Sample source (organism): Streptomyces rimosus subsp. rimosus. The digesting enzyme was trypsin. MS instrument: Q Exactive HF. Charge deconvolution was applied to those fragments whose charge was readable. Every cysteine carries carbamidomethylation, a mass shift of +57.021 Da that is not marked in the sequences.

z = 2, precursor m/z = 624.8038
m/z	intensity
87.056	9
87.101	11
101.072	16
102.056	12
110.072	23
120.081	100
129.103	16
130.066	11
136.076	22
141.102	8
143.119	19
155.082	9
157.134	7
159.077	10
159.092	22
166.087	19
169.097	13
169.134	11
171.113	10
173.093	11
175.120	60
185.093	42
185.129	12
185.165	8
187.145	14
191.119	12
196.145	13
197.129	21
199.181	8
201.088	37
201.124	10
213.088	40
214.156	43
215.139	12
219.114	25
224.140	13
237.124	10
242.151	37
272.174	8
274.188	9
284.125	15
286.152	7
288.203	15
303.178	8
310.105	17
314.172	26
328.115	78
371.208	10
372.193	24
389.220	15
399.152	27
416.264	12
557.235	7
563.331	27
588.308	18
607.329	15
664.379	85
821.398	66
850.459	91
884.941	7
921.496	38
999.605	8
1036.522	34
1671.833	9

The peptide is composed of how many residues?
Number of residues: 10.

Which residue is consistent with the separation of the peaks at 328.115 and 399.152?
The observed gap, 71.037, agrees with the residue mass of alanine (A), 71.037.

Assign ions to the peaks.
175.120 y1 +R; 303.178 y2 +Q; 416.264 y3 +L; 563.331 y4 +F; 664.379 y5 +T; 850.459 y6 +W; 921.496 y7 +A; 1036.522 y8 +D; 213.088 b2 +DP; 328.115 b3 +D; 399.152 b4 +A; 286.152 y2-NH3; 310.105 b3-H2O; 185.093 a2; 214.156 internal LQ-CO; 242.151 internal LQ; 284.125 internal PDA; 389.220 internal FLQ; 101.072 imm Q; 120.081 imm F; 159.092 imm W

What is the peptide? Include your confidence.
DPDAWTFLQR (confident)

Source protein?
protein-glutamate O-methyltransferase (cheR, A0ABY3YYG0), residues 83 to 92.

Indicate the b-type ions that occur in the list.
b2, b3 and b4.

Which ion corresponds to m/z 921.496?
You are looking at y7 at m/z 921.496, which corresponds to the last 7 residues (AWTFLQR), charge 1+.

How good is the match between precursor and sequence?
Compared with the calculated m/z (624.8040), the error amounts to -0.4 ppm.